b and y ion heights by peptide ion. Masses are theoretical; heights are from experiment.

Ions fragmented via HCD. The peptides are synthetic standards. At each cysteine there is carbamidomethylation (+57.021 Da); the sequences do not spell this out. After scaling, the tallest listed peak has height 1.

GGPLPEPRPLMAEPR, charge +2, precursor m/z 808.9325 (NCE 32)
175.119[0.120] (y1)
212.103[0.180] (b3)
272.172[1.000] (y2)
325.187[0.040] (b4)
533.795[0.350] (y9^2)
646.843[0.040] (y11^2)
751.911[0.020] (y13^2)
780.422[0.030] (y14^2)
804.436[0.030] (b8)
813.429[0.080] (y7)
1066.583[0.010] (y9)
1145.614[0.020] (b11)
1216.651[0.030] (b12)
1345.693[0.680] (b13)
1442.746[0.020] (b14)

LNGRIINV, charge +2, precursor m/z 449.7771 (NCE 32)
118.086[0.270] (y1)
228.134[0.130] (b2)
232.129[0.170] (y2)
441.257[0.270] (b4)
554.341[0.400] (b5)
614.398[0.030] (y5)
667.425[0.400] (b6)
671.420[0.640] (y6)
781.468[0.320] (b7)
785.463[1.000] (y7)

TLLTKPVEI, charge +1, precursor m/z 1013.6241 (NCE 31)
215.139[1.000] (b2)
328.223[0.570] (b3)
429.271[0.480] (b4)
457.266[0.310] (y4)
585.361[0.250] (y5)
686.408[0.120] (y6)
882.529[0.150] (b8)

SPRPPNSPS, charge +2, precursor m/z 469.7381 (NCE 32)
185.092[0.150] (b2)
203.103[1.000] (y2)
290.135[0.180] (y3)
325.174[0.100] (b6^2)
341.193[0.300] (b3)
368.690[0.070] (b7^2)
598.283[0.110] (y6)
649.342[0.510] (b6)
736.374[0.820] (b7)

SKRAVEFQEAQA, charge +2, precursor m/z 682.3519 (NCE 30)
218.114[0.650] (y2)
289.151[0.220] (y3)
372.235[0.090] (b3)
409.730[0.040] (b7^2)
418.193[0.070] (y4)
443.272[0.050] (b4)
473.759[0.340] (b8^2)
538.280[0.830] (b9^2)
542.341[0.260] (b5)
546.252[0.040] (y5)
573.799[1.000] (b10^2)
637.828[0.800] (b11^2)
671.383[0.370] (b6)
818.452[0.350] (b7)
946.510[0.580] (b8)
1075.553[0.710] (b9)
1146.590[0.980] (b10)

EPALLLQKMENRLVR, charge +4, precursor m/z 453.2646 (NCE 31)
175.119[0.160] (y1)
274.187[0.020] (y2)
329.211[0.320] (y5^2)
349.203[0.030] (y8^3)
387.271[0.020] (y3)
391.889[0.060] (y9^3)
393.733[0.080] (y6^2)
429.584[0.550] (y10^3)
459.253[0.370] (y7^2)
467.278[1.000] (y11^3)
504.973[0.370] (y12^3)
523.300[0.750] (y8^2)
524.308[0.150] (b5)
528.652[0.550] (y13^3)
561.003[0.030] (y14^3)
587.330[0.860] (y9^2)
643.872[0.740] (y10^2)
657.415[0.010] (y5)
700.414[0.490] (y11^2)
756.956[0.030] (y12^2)
792.474[0.010] (y13^2)

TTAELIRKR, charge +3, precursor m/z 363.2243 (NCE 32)
175.119[0.310] (y1)
203.103[0.070] (b2)
230.161[0.010] (y3^2)
286.703[0.030] (y4^2)
303.214[0.080] (y2)
343.245[0.230] (y5^2)
407.767[0.250] (y6^2)
443.285[1.000] (y7^2)
459.315[0.020] (y3)
493.809[0.530] (y8^2)
572.399[0.030] (y4)
685.483[0.030] (y5)
814.526[0.020] (y6)

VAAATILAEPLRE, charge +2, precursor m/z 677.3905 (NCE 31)
171.113[0.300] (b2)
242.150[0.370] (b3)
304.162[0.030] (y2)
313.187[0.110] (b4)
414.235[0.100] (b5)
514.298[0.450] (y4)
527.319[0.070] (b6)
640.403[0.030] (b7)
643.341[0.320] (y5)
714.378[0.760] (y6)
827.462[1.000] (y7)
940.546[0.390] (y8)
1041.594[0.410] (y9)
1112.631[0.150] (y10)
1183.668[0.130] (y11)
1254.705[0.040] (y12)

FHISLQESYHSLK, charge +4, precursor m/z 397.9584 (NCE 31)
147.113[0.080] (y1)
260.197[0.020] (y2)
285.135[0.880] (b2)
324.179[0.020] (y5^2)
347.229[0.080] (y3)
367.695[0.040] (y6^2)
398.219[1.000] (b3)
432.217[0.010] (y7^2)
484.288[0.070] (y4)
485.251[0.100] (b4)
598.335[0.020] (b5)
647.351[0.020] (y5)
734.383[0.030] (y6)

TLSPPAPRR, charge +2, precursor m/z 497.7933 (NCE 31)
175.119[0.270] (y1)
215.139[0.370] (b2)
298.685[0.070] (y5^2)
302.171[0.080] (b3)
347.211[1.000] (y6^2)
390.727[0.550] (y7^2)
428.273[0.040] (y3)
447.269[0.070] (y8^2)
499.310[0.040] (y4)
596.363[0.220] (y5)
693.415[0.230] (y6)
780.448[0.190] (y7)

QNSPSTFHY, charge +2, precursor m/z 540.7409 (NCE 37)
182.081[0.070] (y1)
243.109[0.140] (b2)
284.132[0.030] (y4^2)
319.140[1.000] (y2)
330.141[0.060] (b3)
376.174[0.190] (y6^2)
419.690[0.020] (y7^2)
427.194[0.030] (b4)
450.204[0.020] (b8^2)
466.208[0.190] (y3)
567.256[0.150] (y4)
654.288[0.380] (y5)
751.341[0.300] (y6)
838.373[0.110] (y7)
952.416[0.030] (y8)

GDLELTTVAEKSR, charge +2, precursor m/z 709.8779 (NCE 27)
175.119[0.030] (y1)
262.151[0.080] (y2)
286.140[0.230] (b3)
390.246[0.120] (y3)
395.725[0.020] (y7^2)
415.182[0.380] (b4)
446.248[0.060] (y8^2)
502.790[0.230] (y9^2)
519.289[0.120] (y4)
528.266[0.170] (b5)
567.312[0.200] (y10^2)
590.326[0.460] (y5)
623.854[0.430] (y11^2)
629.314[0.120] (b6)
681.367[0.040] (y12^2)
689.394[0.290] (y6)
730.362[0.030] (b7)
790.442[0.560] (y7)
829.430[0.030] (b8)
891.489[1.000] (y8)
900.467[0.020] (b9)
1004.573[0.460] (y9)
1133.616[0.160] (y10)

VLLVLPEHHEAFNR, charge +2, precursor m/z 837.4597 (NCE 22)
175.119[0.040] (y1)
213.160[0.100] (b2)
326.244[0.270] (b3)
425.312[0.310] (b4)
507.267[0.050] (y4)
538.396[0.180] (b5)
568.765[0.250] (y9^2)
625.307[0.210] (y10^2)
636.310[0.030] (y5)
674.841[0.160] (y11^2)
731.383[0.200] (y12^2)
764.492[0.030] (b7)
773.369[0.100] (y6)
787.926[0.050] (y13^2)
901.551[0.040] (b8)
910.428[0.070] (y7)
1136.523[1.000] (y9)
1167.652[0.020] (b10)
1238.689[0.020] (b11)
1249.607[0.220] (y10)
1348.676[0.070] (y11)